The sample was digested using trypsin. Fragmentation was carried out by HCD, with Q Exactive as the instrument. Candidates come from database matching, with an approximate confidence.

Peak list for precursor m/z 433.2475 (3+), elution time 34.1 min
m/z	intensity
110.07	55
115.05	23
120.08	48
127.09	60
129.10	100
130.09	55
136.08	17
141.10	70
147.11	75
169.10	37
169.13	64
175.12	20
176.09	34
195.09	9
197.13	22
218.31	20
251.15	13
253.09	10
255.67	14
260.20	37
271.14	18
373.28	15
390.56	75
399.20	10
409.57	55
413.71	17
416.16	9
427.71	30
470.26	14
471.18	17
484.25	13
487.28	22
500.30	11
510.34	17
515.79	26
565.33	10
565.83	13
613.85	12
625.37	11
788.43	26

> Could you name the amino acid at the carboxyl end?
Lysine, i.e. K.

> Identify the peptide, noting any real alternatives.
1. APVK(gg)YDHILK: confident, 99%

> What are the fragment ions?
110.07,Imm-H
129.10,y1-H2O
130.09,y1-NH3
136.08,Imm-Y
141.10,a2
147.11,y1
169.10,b2
255.67,y4 2+
260.20,y2
373.28,y3
409.57,y9 3+
416.16,int(YDH)
510.34,y4
515.79,y7 2+
613.85,y9 2+
625.37,y5
788.43,y6